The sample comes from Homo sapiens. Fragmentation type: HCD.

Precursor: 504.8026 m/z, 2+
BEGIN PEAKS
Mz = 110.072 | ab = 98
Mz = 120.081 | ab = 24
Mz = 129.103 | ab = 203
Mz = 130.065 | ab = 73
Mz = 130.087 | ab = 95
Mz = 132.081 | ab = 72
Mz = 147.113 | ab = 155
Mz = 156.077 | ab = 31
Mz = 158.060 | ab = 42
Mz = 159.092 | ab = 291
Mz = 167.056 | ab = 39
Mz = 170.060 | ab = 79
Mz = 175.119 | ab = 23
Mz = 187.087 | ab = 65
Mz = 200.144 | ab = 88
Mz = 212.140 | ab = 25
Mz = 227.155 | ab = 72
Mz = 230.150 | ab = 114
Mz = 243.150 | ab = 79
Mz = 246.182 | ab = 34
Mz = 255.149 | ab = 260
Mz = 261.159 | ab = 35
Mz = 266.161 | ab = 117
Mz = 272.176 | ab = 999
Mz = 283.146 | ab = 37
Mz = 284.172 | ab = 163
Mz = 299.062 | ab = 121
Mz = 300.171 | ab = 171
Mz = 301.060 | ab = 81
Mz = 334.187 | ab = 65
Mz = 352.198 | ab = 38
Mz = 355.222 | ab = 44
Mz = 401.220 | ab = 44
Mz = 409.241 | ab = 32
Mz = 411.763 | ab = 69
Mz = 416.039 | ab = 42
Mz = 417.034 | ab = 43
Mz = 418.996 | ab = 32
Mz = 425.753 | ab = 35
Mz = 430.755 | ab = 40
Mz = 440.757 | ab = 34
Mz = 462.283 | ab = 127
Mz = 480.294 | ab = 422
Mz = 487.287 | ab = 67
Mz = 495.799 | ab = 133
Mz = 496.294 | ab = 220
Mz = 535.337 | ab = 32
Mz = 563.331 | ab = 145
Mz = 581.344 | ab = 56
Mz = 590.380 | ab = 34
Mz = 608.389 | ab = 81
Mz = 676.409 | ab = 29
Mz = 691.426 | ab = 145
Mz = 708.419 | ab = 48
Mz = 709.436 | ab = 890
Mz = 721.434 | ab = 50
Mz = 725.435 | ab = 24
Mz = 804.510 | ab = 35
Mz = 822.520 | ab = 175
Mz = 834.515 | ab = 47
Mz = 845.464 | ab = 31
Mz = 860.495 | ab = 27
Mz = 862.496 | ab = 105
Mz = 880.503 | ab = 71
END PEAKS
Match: WITKPVHK
Reliability: firm
Precursor mass error: -1.0 ppm
Explained intensity: 70%
Backbone bonds with an ion: 6 of 7
From protein: Large ribosomal subunit protein eL15 (RPL15, P61313)
Location: 150-157
Observed mass: 1007.591 Da
Assigned peaks: 272.176 -> a2; 709.436 -> y6; 480.294 -> y4; 159.092 -> imm. W; 496.294 -> parent-NH3(2+); 129.103 -> y1-H2O; 822.520 -> y7; 300.171 -> b2; 284.172 -> y2; 147.113 -> y1; 691.426 -> y6-H2O; 495.799 -> parent-H2O(2+); 462.283 -> y4-H2O; 266.161 -> y2-H2O; 230.150 -> int. TK; 862.496 -> b7; 110.072 -> imm. H; 130.087 -> y1-NH3; 608.389 -> y5; 411.763 -> y7(2+); 334.187 -> int. PVH; 401.220 -> b3; 355.222 -> y6(2+); 804.510 -> y7-H2O; 845.464 -> b7-NH3; 212.140 -> int. TK-H2O; 725.435 -> b6